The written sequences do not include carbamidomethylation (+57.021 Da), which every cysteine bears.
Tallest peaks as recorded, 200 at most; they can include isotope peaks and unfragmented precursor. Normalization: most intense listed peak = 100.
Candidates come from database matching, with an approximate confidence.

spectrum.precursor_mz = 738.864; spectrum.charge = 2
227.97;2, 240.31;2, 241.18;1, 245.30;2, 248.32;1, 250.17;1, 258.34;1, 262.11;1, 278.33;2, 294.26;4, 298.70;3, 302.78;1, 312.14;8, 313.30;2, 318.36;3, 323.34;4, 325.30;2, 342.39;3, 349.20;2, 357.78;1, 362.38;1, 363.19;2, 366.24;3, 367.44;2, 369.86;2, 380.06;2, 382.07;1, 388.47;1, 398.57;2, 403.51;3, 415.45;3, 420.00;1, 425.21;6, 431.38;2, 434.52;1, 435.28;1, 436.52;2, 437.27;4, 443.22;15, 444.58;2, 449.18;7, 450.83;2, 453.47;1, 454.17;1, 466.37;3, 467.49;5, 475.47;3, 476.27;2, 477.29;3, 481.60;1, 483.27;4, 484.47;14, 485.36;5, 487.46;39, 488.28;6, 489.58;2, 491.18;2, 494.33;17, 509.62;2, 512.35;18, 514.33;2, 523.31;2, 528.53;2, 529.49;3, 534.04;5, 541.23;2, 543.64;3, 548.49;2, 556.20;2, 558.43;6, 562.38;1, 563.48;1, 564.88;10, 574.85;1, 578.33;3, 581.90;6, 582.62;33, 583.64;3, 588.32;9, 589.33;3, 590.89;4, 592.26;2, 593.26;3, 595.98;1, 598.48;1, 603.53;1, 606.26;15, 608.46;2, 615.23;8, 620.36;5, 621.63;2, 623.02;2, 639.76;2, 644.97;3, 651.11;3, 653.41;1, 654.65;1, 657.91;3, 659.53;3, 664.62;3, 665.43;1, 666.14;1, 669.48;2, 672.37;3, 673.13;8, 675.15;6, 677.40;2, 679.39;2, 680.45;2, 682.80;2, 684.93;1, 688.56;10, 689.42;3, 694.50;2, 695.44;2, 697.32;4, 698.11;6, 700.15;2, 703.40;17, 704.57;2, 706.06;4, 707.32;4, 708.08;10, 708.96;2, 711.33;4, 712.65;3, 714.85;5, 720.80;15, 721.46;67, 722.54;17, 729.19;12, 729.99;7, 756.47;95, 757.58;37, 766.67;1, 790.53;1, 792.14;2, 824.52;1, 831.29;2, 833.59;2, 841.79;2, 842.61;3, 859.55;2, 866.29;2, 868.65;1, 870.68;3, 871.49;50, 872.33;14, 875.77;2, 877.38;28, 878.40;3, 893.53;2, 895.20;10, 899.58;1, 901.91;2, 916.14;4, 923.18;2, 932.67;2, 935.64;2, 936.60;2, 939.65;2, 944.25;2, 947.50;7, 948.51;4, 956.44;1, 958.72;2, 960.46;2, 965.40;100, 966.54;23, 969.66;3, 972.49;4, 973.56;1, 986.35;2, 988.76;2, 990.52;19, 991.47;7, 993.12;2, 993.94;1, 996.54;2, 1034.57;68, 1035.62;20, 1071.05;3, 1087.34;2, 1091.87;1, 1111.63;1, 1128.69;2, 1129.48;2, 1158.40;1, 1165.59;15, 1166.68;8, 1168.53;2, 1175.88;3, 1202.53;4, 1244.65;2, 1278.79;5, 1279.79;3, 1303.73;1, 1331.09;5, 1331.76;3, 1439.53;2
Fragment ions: 487.46 is y5, 558.43 is y6, 756.47 is y8, 871.49 is y9, 1034.57 is y10, 1165.59 is y11, 688.56 is y13(2+), 443.22 is b4, 606.26 is b5, 721.46 is b6, 990.52 is b9, 294.26 is b3-18, 425.21 is b4-18, 588.32 is b5-18, 703.40 is b6-18, 972.49 is b9-18, 578.33 is a5, 488.28 is y5 M+1, 704.57 is b6-18 M+1, 722.54 is b6 M+1, 757.58 is y8 M+1, 872.33 is y9 M+1, 973.56 is b9-18 M+1, 991.47 is b9 M+1, 1035.62 is y10 M+1, 1166.68 is y11 M+1
Candidates:
  TPLMYDPTAPAGSR (confident)
Chemical formula: C64H101N17O21S | Matched intensity: 44% | Backbone bonds with an ion: 7 of 13 | Protein match: Glyoxal oxidase (M408DRAFT_247392, A0A0C2X3N1) | Protein positions: 394-407 | Neutral mass: 1475.713 Da | Stretches of unproven order: P2-L3, P7-T8, P10-R14

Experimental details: Material from Serendipita vermifera MAFF 305830 was analysed. Fungal material lysed in SDS buffer, proteins TCA-precipitated, denatured, reduced and trypsin-digested; peptides analysed by two-dimensional LC-MS/MS on an LTQ Orbitrap. Sample conditions: method: 2D LC-MS/MS, LTQ Orbitrap. Digest: trypsin. The fragment scans are low resolution (about ±0.5 m/z).